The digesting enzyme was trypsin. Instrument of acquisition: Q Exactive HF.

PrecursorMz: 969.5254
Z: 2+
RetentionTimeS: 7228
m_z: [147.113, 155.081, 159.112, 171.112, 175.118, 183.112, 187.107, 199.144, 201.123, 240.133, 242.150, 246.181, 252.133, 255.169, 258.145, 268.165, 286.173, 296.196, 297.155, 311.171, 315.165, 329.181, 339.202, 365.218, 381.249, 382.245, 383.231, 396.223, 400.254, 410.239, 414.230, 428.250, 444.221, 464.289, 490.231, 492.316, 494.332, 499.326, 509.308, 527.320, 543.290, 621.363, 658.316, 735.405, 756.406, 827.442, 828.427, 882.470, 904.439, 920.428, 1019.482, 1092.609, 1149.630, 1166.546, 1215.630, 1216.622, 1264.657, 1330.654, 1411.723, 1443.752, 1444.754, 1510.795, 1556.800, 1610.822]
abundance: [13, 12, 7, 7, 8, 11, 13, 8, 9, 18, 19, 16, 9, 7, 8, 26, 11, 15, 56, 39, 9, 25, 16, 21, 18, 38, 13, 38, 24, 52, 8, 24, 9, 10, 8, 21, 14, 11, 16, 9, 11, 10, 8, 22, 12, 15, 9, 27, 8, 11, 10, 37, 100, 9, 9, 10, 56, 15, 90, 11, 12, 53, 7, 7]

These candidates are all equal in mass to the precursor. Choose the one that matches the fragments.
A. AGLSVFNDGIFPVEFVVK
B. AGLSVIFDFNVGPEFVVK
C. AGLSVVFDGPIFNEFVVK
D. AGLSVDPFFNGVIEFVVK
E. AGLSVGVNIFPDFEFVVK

Answer: C
Matched ions (b and y): 8 for A, 8 for B, 15 for C, 8 for D and 8 for E.

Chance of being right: 99%
Matched peaks:
147.113	y(1)
155.081	internal GP
159.112	internal SV-CO
171.112	internal GL
183.112	internal LS-H2O
187.107	internal SV
199.144	internal VV
201.123	internal LS
240.133	internal GLS-H2O
242.150	b(3)
246.181	y(2)
258.145	internal GLS
268.165	internal GPI
311.171	b(4)-H2O
329.181	b(4)
400.254	a(5)
410.239	b(5)-H2O
428.250	b(5)
490.231	internal NEFV
492.316	y(4)
499.326	a(6)
509.308	b(6)-H2O
527.320	b(6)
621.363	y(5)
735.405	y(6)
828.427	b(9)-H2O
882.470	y(7)
1092.609	y(9)
1149.630	y(10)
1264.657	y(11)
1411.723	y(12)
1510.795	y(13)